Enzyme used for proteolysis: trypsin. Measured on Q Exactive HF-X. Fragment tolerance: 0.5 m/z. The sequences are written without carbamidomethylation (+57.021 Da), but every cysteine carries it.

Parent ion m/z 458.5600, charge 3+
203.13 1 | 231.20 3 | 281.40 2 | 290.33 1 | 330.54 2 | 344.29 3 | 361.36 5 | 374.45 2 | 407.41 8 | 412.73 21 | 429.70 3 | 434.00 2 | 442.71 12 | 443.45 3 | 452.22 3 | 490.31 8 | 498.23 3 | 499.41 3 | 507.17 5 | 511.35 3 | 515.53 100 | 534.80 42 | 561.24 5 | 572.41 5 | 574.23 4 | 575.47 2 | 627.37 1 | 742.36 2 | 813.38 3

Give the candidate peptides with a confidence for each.
* RVEIEDAAEADR: 99%

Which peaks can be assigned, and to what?
| m/z | ion |
|---|---|
| 490.31 | y4 |
| 561.24 | y5 |
| 627.37 | b5 |
| 742.36 | b6 |
| 813.38 | b7 |
| 407.41 | b7++ |
| 442.71 | b8++ |
| 507.17 | b9++ |
| 429.70 | y8-H2O++ |

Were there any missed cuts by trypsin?
1, on the C-terminal side of R1.